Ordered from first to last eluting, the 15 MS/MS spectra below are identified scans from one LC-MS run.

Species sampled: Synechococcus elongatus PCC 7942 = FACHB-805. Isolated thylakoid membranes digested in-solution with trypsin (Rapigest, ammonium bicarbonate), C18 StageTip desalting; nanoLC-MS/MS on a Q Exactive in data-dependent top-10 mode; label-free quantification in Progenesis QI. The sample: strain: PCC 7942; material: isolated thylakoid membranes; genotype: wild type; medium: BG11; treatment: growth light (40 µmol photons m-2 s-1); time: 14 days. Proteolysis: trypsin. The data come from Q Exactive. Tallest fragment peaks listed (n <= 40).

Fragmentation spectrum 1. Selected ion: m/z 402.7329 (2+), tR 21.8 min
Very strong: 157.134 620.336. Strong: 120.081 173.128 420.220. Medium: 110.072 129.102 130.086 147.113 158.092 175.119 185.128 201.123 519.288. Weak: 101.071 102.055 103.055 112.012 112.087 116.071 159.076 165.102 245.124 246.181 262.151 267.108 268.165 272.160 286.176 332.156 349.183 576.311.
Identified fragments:
y1: 175.119
y2: 262.151
y3: 349.183
y4: 420.220
y5: 519.288
y6: 620.336
b2: 185.128
b3: 286.176
y1-NH3: 158.092
y2-NH3: 245.124
y3-NH3: 332.156
b3-H2O: 268.165
a2: 157.134
internal AS: 159.076
internal TV-CO: 173.128
internal TV: 201.123
internal TVA: 272.160
imm R-NH3: 112.087
Top hit: AITVASSR - 99%
PTMs: none
Intensity explained: 72%
Backbone bonds with an ion: 6 of 7
Measured neutral mass: 803.451 Da

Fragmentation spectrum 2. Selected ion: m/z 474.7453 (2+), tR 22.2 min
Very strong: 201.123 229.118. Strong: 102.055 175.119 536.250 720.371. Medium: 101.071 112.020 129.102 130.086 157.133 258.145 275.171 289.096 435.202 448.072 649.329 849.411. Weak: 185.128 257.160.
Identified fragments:
y2: 275.171
y3: 435.202
y4: 536.250
y5: 649.329
y6: 720.371
y7: 849.411
b2: 229.118
y1-H2O: 129.102
y1-NH3: 130.086
y2-H2O: 257.160
y2-NH3: 258.145
a2: 201.123
internal AL-CO: 157.133
internal AL: 185.128
internal C(+57.02)Q: 289.096
imm Q: 101.071
imm E: 102.055
Top hit: VEALTC(+57.02)QK - 99%
PTMs: carbamidomethylation on C6
Intensity explained: 89%
Backbone bonds with an ion: 6 of 7
Measured neutral mass: 947.476 Da

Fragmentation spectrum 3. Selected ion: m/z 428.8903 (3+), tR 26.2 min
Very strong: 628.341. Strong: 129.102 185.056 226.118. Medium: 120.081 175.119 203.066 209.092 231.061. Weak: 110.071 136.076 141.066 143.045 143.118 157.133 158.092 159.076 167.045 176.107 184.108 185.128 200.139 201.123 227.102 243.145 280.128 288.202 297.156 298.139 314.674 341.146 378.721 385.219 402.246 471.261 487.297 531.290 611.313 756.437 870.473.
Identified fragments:
y1: 175.119
y2: 288.202
y3: 402.246
y4: 531.290
y5: 628.341
y5++: 314.674
y6: 756.437
y6++: 378.721
y7: 870.473
y8++: 471.261
b2: 231.061
y1-NH3: 158.092
y3-NH3: 385.219
y5-NH3: 611.313
a2: 203.066
internal LA-CO: 157.133
internal LA: 185.128
internal PE-H2O: 209.092
internal PE: 227.102
internal NK: 243.145
internal PEN: 341.146
Top hit: DDLANKPENIR - 99%
PTMs: none
Intensity explained: 51%
Backbone bonds with an ion: 9 of 10
Species: Synechococcus elongatus
Measured neutral mass: 1283.649 Da

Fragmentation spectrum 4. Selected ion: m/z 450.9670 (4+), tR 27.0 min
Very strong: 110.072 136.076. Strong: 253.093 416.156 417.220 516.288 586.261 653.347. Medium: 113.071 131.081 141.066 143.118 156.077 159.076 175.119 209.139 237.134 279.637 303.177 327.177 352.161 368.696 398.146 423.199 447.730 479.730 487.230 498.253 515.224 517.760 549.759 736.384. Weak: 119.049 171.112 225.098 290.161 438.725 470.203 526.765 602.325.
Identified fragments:
y1: 175.119
y2: 303.177
y3: 417.220
y4: 516.288
y5: 653.347
y5++: 327.177
y8++: 479.730
b3: 416.156
b4: 515.224
b5: 586.261
y6-CH4SO: 736.384
y8-CH4SO++: 447.730
y10-H2O++: 549.759
b3-H2O: 398.146
a4: 487.230
internal GT-CO: 131.081
internal GT-H2O: 141.066
internal VA-CO: 143.118
internal GT: 159.076
internal VA: 171.112
internal HV-CO: 209.139
internal DH-CO: 225.098
internal HV: 237.134
internal DH: 253.093
internal DHV: 352.161
internal DHVA: 423.199
imm H: 110.072
imm Y: 136.076
Top hit: YDHVAVGTGTM(+15.99)HVNQR - 99%
PTMs: oxidation on M11
Intensity explained: 86%
Backbone bonds with an ion: 9 of 15
Species: Synechococcus elongatus
Measured neutral mass: 1799.839 Da

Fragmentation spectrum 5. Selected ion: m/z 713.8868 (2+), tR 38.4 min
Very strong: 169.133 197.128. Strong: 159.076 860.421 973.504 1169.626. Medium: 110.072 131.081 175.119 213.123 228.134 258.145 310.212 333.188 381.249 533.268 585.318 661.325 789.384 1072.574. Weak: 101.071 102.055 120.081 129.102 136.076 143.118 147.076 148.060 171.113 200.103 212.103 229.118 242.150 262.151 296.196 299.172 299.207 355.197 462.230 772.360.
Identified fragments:
y1: 175.119
y2: 262.151
y3: 333.188
y4: 462.230
y5: 533.268
y6: 661.325
y7: 789.384
y8: 860.421
y9: 973.504
y10: 1072.574
y11: 1169.626
y11++: 585.318
b2: 159.076
b3: 258.145
b4: 355.197
y7-NH3: 772.360
a2: 131.081
internal AV-CO: 143.118
internal VP-CO: 169.133
internal AV: 171.113
internal VP: 197.128
internal AQ: 200.103
internal VPV: 296.196
internal PVI: 310.212
internal PVIA: 381.249
imm Q: 101.071
imm E: 102.055
Top hit: SAVPVIAQQAEASR - 99%
PTMs: none
Intensity explained: 87%
Backbone bonds with an ion: 12 of 13
Species: Synechococcus elongatus
Measured neutral mass: 1425.759 Da

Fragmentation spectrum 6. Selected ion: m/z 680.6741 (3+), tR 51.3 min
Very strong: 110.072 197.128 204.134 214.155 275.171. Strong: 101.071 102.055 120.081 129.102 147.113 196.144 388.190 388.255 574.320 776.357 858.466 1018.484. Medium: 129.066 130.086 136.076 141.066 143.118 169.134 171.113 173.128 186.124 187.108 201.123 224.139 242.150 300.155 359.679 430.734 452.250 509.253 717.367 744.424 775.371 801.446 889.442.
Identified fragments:
y1: 147.113
y2: 204.134
y3: 275.171
y4: 388.255
y6: 574.320
y8: 744.424
y9: 801.446
y10: 858.466
b2: 242.150
y1-H2O: 129.102
y1-NH3: 130.086
y2-H2O: 186.124
y2-NH3: 187.108
b2-H2O: 224.139
b4-H2O: 452.250
b6-H2O++: 359.679
b7-H2O: 775.371
b7-NH3: 776.357
b7-H2O++: 388.190
b8-NH3: 889.442
b9-NH3: 1018.484
b9-H2O++: 509.253
a1: 101.071
a2: 214.155
internal AG: 129.066
internal GI-CO: 143.118
internal GI: 171.113
internal GIE: 300.155
imm E: 102.055
imm H: 110.072
Top hit: QLLDEHGIEM(+15.99)GGGLGELAGK - 90%
PTMs: oxidation on M10
Intensity explained: 78%
Backbone bonds with an ion: 9 of 19
Measured neutral mass: 2039.000 Da

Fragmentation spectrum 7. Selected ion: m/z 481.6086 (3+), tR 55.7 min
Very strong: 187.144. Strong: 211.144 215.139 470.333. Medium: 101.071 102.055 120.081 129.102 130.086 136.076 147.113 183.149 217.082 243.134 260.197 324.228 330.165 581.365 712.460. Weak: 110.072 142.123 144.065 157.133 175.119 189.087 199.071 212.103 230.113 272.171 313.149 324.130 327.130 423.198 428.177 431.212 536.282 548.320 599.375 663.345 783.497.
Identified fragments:
y1: 147.113
y2: 260.197
y3++: 187.144
y4: 470.333
y5: 599.375
y6: 712.460
y7: 783.497
b2: 215.139
b3: 330.165
b4: 431.212
y1-H2O: 129.102
y1-NH3: 130.086
y5-H2O: 581.365
y10-H2O++: 548.320
internal PL-CO: 183.149
internal DT-CO: 189.087
internal DT-H2O: 199.071
internal PL: 211.144
internal TQ-H2O: 212.103
internal DT: 217.082
internal TQ: 230.113
internal LE: 243.134
internal PLL: 324.228
imm Q: 101.071
imm E: 102.055
Top hit: TIDTQTALEPLLK - 99%
PTMs: none
Intensity explained: 80%
Backbone bonds with an ion: 10 of 12
Measured neutral mass: 1441.804 Da

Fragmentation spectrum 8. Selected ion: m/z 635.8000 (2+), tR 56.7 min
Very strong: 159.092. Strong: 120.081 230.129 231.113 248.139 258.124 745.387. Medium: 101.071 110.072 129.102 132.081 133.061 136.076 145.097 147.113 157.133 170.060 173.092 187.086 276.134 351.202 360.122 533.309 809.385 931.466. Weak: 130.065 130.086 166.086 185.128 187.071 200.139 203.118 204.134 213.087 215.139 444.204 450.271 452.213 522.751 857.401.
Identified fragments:
y1: 147.113
y3: 351.202
y4: 450.271
y7: 809.385
b2: 276.134
y1-H2O: 129.102
y1-NH3: 130.086
y5-CH4SO: 533.309
y7-CH4SO: 745.387
y8-CH4SO: 931.466
b2-H2O: 258.124
b3-H2O: 444.204
a1: 101.071
a2: 248.139
internal PD: 213.087
internal PDM(+15.99): 360.122
imm F: 120.081
imm W: 159.092
Top hit: QFWPDM(+15.99)VGFK - 99%
PTMs: oxidation on M6
Intensity explained: 59%
Backbone bonds with an ion: 5 of 9
Measured neutral mass: 1269.585 Da

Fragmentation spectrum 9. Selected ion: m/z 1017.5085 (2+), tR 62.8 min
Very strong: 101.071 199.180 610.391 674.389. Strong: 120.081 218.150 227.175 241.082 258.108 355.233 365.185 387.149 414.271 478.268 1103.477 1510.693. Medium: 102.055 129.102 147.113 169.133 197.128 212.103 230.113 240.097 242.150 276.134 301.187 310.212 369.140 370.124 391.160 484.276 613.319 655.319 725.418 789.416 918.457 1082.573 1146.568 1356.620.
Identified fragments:
y1: 147.113
y2: 218.150
y3: 365.185
y4: 478.268
y6: 674.389
y7: 789.416
y8: 918.457
y10: 1146.568
b2: 227.175
b3: 355.233
b4: 484.276
b5: 613.319
y1-H2O: 129.102
y3-CH4SO: 301.187
y4-CH4SO: 414.271
y6-CH4SO: 610.391
y7-CH4SO: 725.418
y10-CH4SO: 1082.573
a2: 199.180
internal PV-CO: 169.133
internal PV: 197.128
internal QE-CO: 230.113
internal QE-H2O: 240.097
internal IQ: 242.150
internal QE: 258.108
internal FQ: 276.134
internal PVL: 310.212
internal QEE-H2O: 369.140
internal QEE: 387.149
internal FQD: 391.160
imm Q: 101.071
imm E: 102.055
imm F: 120.081
Top hit: LIQEEFQDLEDPVLM(+15.99)AK - 99%
PTMs: oxidation on M15
Intensity explained: 86%
Backbone bonds with an ion: 12 of 16
Measured neutral mass: 2033.002 Da

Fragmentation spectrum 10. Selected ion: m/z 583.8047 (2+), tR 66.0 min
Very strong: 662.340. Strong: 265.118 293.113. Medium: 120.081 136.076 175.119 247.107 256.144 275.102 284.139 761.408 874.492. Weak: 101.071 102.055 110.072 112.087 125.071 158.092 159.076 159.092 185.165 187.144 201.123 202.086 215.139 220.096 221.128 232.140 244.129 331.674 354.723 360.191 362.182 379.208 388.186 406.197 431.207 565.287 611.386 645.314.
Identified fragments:
y1: 175.119
y2: 232.140
y3: 379.208
y4: 565.287
y5: 662.340
y5++: 331.674
y6: 761.408
y7: 874.492
b2: 293.113
b3: 406.197
y1-NH3: 158.092
y3-NH3: 362.182
y5-NH3: 645.314
b2-H2O: 275.102
b3-H2O: 388.186
a1: 102.055
a2: 265.118
internal PW-CO: 256.144
internal PW: 284.139
internal PWF: 431.207
imm R-NH3: 112.087
imm F: 120.081
imm Y: 136.076
imm W: 159.092
Top hit: EYLVPWFGR - 99%
PTMs: none
Intensity explained: 84%
Backbone bonds with an ion: 7 of 8
Species: Synechococcus elongatus
Measured neutral mass: 1165.595 Da

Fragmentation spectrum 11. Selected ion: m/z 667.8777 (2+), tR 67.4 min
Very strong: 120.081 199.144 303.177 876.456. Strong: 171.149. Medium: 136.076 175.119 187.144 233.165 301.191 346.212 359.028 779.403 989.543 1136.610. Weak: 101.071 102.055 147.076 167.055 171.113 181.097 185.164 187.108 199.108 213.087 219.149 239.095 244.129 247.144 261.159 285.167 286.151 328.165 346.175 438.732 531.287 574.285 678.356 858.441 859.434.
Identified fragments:
y1: 175.119
y2: 303.177
y4: 531.287
y5: 678.356
y6: 779.403
y7: 876.456
y7++: 438.732
y8: 989.543
y9: 1136.610
b2: 199.144
b3: 346.212
y2-H2O: 285.167
y2-NH3: 286.151
y7-H2O: 858.441
y7-NH3: 859.434
a2: 171.149
internal PT-CO: 171.113
internal PT-H2O: 181.097
internal PT: 199.108
internal VF-CO: 219.149
internal FL-CO: 233.165
internal VF: 247.144
internal FL: 261.159
internal PTF-H2O: 328.165
internal PTF: 346.175
internal PTFLD: 574.285
imm Q: 101.071
imm F: 120.081
Top hit: VVFLPTFLDQR - 99%
PTMs: none
Intensity explained: 85%
Backbone bonds with an ion: 8 of 10
Measured neutral mass: 1333.741 Da

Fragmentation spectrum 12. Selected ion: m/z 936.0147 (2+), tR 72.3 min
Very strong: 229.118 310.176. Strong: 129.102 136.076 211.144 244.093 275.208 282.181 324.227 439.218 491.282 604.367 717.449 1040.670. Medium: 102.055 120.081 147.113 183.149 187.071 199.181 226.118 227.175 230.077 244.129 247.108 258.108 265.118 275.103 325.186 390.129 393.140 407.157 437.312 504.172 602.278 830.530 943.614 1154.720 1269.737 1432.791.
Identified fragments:
y1: 147.113
y2: 275.208
y4: 491.282
y5: 604.367
y6: 717.449
y7: 830.530
y8: 943.614
y9: 1040.670
y10: 1154.720
y11: 1269.737
y12: 1432.791
b3: 310.176
b4: 439.218
b5: 602.278
y1-H2O: 129.102
a3: 282.181
internal PL-CO: 183.149
internal LI-CO: 199.181
internal PL: 211.144
internal LI: 227.175
internal VE: 229.118
internal DN: 230.077
internal DK: 244.129
internal PLI: 324.227
internal NPL: 325.186
internal YDN: 393.140
internal PLIL: 437.312
imm E: 102.055
imm Y: 136.076
Top hit: (-17.03)-QVVEYDNPLILLTDKK - 99%
PTMs: cyclisation to pyroglutamate on the N-terminus
Intensity explained: 83%
Backbone bonds with an ion: 12 of 15
Species: Synechococcus sp.
Measured neutral mass: 1870.015 Da

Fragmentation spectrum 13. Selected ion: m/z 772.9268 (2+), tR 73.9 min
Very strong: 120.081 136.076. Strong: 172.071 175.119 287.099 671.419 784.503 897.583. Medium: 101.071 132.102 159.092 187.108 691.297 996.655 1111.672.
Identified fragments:
y1: 175.119
y6: 671.419
y7: 784.503
y8: 897.583
y9: 996.655
y10: 1111.672
b2: 172.071
b3: 287.099
imm F: 120.081
Top hit: NGDFDVLIGVNLLR - 99%
PTMs: none
Intensity explained: 67%
Backbone bonds with an ion: 8 of 13
Species: Synechococcus elongatus
Measured neutral mass: 1543.839 Da

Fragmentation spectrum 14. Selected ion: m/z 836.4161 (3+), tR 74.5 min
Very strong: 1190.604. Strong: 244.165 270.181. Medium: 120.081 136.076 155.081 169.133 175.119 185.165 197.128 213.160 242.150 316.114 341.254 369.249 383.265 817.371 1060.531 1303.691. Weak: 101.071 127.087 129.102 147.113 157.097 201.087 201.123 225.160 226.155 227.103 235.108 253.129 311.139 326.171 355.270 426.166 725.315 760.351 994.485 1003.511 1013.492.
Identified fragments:
y1: 147.113
y2: 244.165
y9: 1003.511
y10: 1060.531
b2: 201.087
b3: 316.114
b6: 725.315
y1-H2O: 129.102
y2-H2O: 226.155
internal IDP: 326.171
internal DFY: 426.166
imm Q: 101.071
imm F: 120.081
imm Y: 136.076
Top hit: AEDFYVLQIGDPVGPETGFIDPK - 90%
PTMs: none
Intensity explained: 30%
Backbone bonds with an ion: 7 of 22
Measured neutral mass: 2506.226 Da
Probably co-isolated: VGLVIPVEISVFEDR [z=2] - b2 157.097, y1 175.119, b3 270.181, b4 369.249, y8 994.485, y10 1190.604, y11 1303.691

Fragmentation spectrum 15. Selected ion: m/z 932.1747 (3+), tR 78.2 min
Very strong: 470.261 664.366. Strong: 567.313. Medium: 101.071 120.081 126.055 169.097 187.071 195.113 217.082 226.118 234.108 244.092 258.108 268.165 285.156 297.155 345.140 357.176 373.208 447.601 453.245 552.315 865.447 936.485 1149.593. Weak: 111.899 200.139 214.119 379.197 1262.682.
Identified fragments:
y4: 373.208
y5: 470.261
y6: 567.313
y7: 664.366
b3: 285.156
b5: 453.245
b6: 552.315
b10: 865.447
b11: 936.485
b13: 1149.593
b14: 1262.682
internal PA: 169.097
internal PP: 195.113
internal VN: 214.119
internal TD: 217.082
internal QP: 226.118
internal DQ: 244.092
internal PAV: 268.165
internal QPA: 297.155
internal TDQ: 345.140
internal DQI: 357.176
internal PPPS: 379.197
imm Q: 101.071
Top hit: VGQPAVAGNAAVNIVTDQILQAPPPPSGI - 90%
PTMs: none
Intensity explained: 86%
Backbone bonds with an ion: 11 of 28
Measured neutral mass: 2793.502 Da